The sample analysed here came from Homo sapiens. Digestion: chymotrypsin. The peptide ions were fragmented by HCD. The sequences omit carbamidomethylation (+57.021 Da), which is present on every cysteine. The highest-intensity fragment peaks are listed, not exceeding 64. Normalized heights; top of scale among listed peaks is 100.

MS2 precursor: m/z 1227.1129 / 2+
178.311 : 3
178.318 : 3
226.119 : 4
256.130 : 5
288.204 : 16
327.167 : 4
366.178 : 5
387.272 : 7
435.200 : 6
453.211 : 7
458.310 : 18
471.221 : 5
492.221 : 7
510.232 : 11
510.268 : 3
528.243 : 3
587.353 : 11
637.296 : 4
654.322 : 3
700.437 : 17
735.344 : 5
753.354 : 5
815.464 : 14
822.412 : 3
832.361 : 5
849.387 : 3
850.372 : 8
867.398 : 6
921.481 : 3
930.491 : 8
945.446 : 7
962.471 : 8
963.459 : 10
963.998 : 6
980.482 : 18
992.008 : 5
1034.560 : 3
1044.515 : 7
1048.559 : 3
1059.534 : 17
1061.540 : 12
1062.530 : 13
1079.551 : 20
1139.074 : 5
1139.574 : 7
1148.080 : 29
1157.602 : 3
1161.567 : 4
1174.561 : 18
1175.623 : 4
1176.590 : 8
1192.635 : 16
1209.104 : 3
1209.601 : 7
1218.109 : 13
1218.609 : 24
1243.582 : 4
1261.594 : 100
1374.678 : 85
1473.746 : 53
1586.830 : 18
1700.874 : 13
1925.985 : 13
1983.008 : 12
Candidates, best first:
  TGPAGSGPQNLVISDEDDLEAVRL (high)
Mods: none
Error: +1.3 ppm
Explained intensity: 89%
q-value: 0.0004
Protein: FRAS1-related extracellular matrix protein 2 (FREM2, Q5SZK8)
Protein positions: 458-481
Residues whose order the peaks leave open: G5-S6, P8-Q9
Ions assigned:
- int. PQ, 226.12
- b3, 256.13
- y2, 288.20
- b4, 327.17
- b5-H2O, 366.18
- y3, 387.27
- b6-H2O, 453.21
- y4, 458.31
- b6, 471.22
- b7-H2O, 510.23
- b7, 528.24
- y5, 587.35
- y6, 700.44
- b9-H2O, 735.34
- b9, 753.35
- y7, 815.46
- b10-H2O, 849.39
- b10-NH3, 850.37
- b10, 867.40
- y8, 930.49
- b11-H2O, 962.47
- b11-NH3, 963.46
- b11, 980.48
- y18++, 992.01
- y9, 1059.53
- b12-H2O, 1061.54
- b12-NH3, 1062.53
- b12, 1079.55
- y22-H2O++, 1139.07
- y22-NH3++, 1139.57
- y22++, 1148.08
- b23++, 1161.57
- y10, 1174.56
- y23++, 1176.59
- b13, 1192.64
- prec-H2O++, 1218.11
- prec-NH3++, 1218.61
- y11-H2O, 1243.58
- y11, 1261.59
- y12, 1374.68
- y13, 1473.75
- y14, 1586.83
- y15, 1700.87
- y17, 1925.99
- y18, 1983.01